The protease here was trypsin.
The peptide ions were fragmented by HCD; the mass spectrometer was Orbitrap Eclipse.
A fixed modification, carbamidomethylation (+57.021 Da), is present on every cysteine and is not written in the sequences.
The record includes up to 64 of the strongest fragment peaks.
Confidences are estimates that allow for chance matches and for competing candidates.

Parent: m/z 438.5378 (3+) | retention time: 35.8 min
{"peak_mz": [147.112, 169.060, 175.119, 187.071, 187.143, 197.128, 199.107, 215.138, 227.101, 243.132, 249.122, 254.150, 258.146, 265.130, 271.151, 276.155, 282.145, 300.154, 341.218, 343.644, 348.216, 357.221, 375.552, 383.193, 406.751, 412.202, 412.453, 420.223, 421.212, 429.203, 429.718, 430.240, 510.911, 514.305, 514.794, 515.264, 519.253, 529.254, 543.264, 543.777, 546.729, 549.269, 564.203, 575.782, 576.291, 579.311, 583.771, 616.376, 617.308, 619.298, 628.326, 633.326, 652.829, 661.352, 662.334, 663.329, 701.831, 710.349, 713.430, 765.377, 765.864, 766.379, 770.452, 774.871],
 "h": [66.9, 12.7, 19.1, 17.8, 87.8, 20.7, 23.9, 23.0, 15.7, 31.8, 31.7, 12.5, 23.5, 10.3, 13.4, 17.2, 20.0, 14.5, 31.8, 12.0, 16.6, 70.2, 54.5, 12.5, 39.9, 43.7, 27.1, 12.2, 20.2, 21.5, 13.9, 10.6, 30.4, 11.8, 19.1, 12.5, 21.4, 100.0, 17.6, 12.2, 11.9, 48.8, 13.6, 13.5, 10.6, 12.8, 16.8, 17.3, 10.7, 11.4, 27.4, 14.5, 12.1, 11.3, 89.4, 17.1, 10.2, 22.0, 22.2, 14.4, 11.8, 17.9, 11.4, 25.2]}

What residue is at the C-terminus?
Arginine, R.

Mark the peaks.
529.254  y4+
249.122  a2+
628.326  y5+
519.253  y9++
175.119  y1+
583.771  y10++
765.377  y6+
383.193  y6++
343.644  b6++
265.130  y4++

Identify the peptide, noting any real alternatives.
  FENSAHVPCPR (0.99)

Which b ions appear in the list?
b6.

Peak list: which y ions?
y1, y4, y5, y6, y9 and y10.